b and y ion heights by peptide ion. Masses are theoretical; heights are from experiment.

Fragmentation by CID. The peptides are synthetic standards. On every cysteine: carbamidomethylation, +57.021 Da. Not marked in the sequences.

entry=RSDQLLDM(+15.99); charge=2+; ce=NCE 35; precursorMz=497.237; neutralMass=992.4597
m/z	int	assignment
166.053	15.00	y1
281.080	70.02	y2
359.167	2.00	b3
394.164	25.00	y3
414.714	4.00	b7(2+)
487.226	24.00	b4
507.248	8.00	y4
600.310	35.01	b5
635.307	1.00	y5
713.394	100.00	b6
828.421	33.01	b7

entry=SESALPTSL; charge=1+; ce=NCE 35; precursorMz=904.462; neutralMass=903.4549
m/z	int	assignment
417.234	100.00	y4
488.235	9.00	b5
530.318	8.00	y5
585.288	1.00	b6
601.356	2.00	y6
686.336	5.00	b7
688.388	5.00	y7
773.368	17.00	b8

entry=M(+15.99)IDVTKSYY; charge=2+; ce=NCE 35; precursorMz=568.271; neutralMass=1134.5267
m/z	int	assignment
182.081	39.79	y1
261.127	24.73	b2
345.145	13.98	y2
352.686	2.15	b6(2+)
376.154	24.73	b3
396.202	1.07	b7(2+)
432.177	9.68	y3
438.211	2.15	y7(2+)
475.222	27.95	b4
477.734	89.26	b8(2+)
494.753	5.38	y8(2+)
560.271	23.66	y4
576.270	7.53	b5
661.319	49.46	y5
704.365	7.53	b6
760.388	34.40	y6
791.397	22.58	b7
875.415	82.81	y7
954.460	100.00	b8
988.499	4.30	y8